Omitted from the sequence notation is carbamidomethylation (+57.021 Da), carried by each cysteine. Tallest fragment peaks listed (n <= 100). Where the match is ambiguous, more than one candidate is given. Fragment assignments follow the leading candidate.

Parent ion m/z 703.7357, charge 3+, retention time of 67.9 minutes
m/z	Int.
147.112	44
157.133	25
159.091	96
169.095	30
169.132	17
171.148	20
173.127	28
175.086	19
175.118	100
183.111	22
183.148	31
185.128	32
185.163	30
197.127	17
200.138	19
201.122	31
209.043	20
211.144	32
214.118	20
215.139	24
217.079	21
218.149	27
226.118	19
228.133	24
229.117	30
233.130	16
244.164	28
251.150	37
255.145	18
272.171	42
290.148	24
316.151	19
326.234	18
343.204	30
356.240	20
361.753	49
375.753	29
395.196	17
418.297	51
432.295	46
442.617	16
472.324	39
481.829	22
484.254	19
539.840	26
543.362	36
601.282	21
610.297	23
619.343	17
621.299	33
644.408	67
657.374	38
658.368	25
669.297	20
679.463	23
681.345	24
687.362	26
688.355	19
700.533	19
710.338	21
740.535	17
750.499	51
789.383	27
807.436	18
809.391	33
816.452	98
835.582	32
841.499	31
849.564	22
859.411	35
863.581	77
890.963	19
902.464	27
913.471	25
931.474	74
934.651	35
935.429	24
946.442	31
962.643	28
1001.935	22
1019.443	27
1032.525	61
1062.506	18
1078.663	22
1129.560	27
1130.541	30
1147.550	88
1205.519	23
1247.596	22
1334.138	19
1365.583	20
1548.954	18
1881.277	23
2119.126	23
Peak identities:
| m/z | ion |
|---|---|
| 175.118 | y1 +R |
| 472.324 | y4 +AIL |
| 543.362 | y5 +A |
| 644.408 | y6 +T |
| 816.452 | y8 +GD |
| 931.474 | y9 +D |
| 1032.525 | y10 +T |
| 1147.550 | y11 +D |
| 200.138 | b2 +AK |
| 356.240 | b3 +R |
| 679.463 | b6 +PIL |
| 750.499 | b7 +A |
| 375.753 | b7++ |
| 863.581 | b8 +L |
| 432.295 | b8++ |
| 962.643 | b9 +V |
| 481.829 | b9++ |
| 913.471 | y9-H2O |
| 1129.560 | y11-H2O |
| 1130.541 | y11-NH3 |
| 183.111 | b2-NH3 |
| 218.149 | b4-H2O++ |
| 835.582 | a8 |
| 934.651 | a9 |
| 316.151 | int. VDT |
Assignment: AKRPILALVDTDGDTAAILR
Confidence: secure
Mods: none | Elemental formula: C92H161N27O29 | Monoisotopic mass: 2108.1954 Da | Bonds covered: 13 of 19 | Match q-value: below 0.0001 | Protein: Uncharacterized protein (NITMOv2_3383, A0A0K2GFN5) | Residues: 342-361 | Species: Nitrospira moscoviensis | Observed mass: 2108.185 Da | Residues whose order the peaks leave open: A1-K2, P4-L6, G13-D14, A17-L19

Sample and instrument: The sample is from Nitrospira moscoviensis. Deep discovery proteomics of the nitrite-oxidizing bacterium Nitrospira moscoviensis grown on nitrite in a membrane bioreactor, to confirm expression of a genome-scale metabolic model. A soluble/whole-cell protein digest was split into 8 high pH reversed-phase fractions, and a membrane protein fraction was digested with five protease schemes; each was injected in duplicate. Sample conditions: run type: fraction series; strain: M-1; genome: NZ_CP011801.1; material: cells; medium: NOB mineral salts medium with nitrite; setting: membrane bioreactor, steady state; extract: soluble protein fraction, high pH reversed-phase fractionated; fraction: high pH fraction 6. The protease here was trypsin. Instrument for these spectra: Q Exactive.